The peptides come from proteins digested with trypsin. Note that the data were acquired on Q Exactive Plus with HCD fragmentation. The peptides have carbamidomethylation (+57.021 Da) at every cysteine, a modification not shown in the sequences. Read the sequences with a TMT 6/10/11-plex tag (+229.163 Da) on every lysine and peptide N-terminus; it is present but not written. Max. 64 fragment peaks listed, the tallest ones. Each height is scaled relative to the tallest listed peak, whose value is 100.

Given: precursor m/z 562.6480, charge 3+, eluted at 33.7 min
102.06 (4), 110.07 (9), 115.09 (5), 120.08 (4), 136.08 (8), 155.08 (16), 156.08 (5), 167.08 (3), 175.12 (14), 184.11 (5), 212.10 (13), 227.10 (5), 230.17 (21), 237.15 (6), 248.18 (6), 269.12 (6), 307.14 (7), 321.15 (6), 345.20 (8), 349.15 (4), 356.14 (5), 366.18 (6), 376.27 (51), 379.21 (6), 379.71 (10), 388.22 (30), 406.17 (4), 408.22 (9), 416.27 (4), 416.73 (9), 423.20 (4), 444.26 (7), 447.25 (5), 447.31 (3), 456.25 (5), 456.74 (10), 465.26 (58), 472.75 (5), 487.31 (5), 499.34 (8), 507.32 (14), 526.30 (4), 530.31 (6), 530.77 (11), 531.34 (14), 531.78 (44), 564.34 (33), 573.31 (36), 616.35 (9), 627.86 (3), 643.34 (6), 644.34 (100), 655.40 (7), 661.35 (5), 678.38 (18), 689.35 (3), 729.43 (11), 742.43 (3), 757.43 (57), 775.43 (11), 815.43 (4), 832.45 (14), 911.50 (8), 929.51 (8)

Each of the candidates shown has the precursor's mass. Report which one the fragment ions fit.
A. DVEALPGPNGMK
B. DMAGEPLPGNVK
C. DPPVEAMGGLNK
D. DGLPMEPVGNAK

A fits best.

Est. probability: 99%
Fragment annotation: 102.06 Imm-E; 155.08 internal-PG; 184.11 internal-PN-CO; 212.10 internal-PN; 230.17 intact tag; 269.12 internal-GPN; 345.20 b1; 366.18 internal-PGPN; 376.27 y1; 379.71 y5-NH3++; 388.22 y5++; 408.22 y6-NH3++; 416.27 a2; 416.73 y6++; 423.20 internal-PGPNG; 444.26 b2; 456.74 y7-NH3++; 465.26 y7++; 507.32 y2; 564.34 y3; 573.31 b3; 616.35 a4; 644.34 b4; 661.35 y4-NH3; 678.38 y4; 729.43 a5; 757.43 b5; 775.43 y5; 815.43 y6-NH3; 832.45 y6; 911.50 b7; 929.51 y7